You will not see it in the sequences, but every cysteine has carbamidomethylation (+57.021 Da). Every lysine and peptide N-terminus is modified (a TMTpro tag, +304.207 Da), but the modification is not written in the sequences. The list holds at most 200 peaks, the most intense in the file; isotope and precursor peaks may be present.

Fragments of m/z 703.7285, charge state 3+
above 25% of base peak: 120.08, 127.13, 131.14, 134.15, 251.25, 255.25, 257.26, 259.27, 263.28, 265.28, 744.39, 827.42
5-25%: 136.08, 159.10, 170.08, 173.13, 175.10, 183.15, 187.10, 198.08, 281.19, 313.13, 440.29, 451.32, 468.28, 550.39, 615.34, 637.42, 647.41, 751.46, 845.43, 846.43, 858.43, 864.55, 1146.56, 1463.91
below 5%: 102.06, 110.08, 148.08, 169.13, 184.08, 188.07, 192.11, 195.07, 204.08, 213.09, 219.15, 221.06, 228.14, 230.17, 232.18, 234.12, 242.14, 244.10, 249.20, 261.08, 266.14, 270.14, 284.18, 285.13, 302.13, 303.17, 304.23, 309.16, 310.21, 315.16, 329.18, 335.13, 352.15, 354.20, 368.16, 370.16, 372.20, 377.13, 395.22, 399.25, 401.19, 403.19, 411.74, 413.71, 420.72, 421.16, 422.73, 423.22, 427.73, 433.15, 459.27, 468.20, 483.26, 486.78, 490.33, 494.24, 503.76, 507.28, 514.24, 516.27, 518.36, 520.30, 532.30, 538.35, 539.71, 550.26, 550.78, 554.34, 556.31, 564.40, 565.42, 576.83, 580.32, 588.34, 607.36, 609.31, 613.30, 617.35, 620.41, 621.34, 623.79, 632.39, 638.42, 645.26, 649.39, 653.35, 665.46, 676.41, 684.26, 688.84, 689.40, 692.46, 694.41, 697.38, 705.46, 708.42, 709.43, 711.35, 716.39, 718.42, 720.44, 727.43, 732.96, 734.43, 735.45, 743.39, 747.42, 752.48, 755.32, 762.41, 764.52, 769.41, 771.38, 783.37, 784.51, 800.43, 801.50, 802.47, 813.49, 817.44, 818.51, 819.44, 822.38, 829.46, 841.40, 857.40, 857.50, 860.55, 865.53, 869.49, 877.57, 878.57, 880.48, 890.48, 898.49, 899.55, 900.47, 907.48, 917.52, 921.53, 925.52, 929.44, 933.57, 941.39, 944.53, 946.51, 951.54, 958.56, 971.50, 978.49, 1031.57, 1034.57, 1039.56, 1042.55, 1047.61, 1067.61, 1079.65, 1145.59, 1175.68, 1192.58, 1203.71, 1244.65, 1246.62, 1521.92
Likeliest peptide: YFETVSDVLNSVK, probability 99%
Theoretical neutral mass: 2108.1651 Da
Error: -0.7 ppm
Backbone bonds with an ion: 10 of 12
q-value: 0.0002
Labelled peaks: 102.06 immonium E, 120.08 immonium F, 127.13 tag reporter, 131.14 tag reporter, 134.15 tag reporter, 136.08 immonium Y, 440.29 a1, 451.32 y1, 468.28 b1, 550.39 y2, 615.34 b2, 637.42 y3, 638.42 y3 iso1, 716.39 a3, 734.43 y4-NH3, 744.39 b3, 751.46 y4, 817.44 a4, 827.42 b4-H2O, 845.43 b4, 846.43 b4 iso1, 864.55 y5, 1146.56 b7

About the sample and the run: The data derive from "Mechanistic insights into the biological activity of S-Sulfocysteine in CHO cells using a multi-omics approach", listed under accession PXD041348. Organism: Cricetulus griseus. Experimental condition: run type: fraction series; strain: CHO-K1 GS; material: cells; extract: tryptic peptides, high pH reversed-phase fraction; fraction: fraction 3. The proteins underwent trypsin digestion. MS instrument: timsTOF Pro.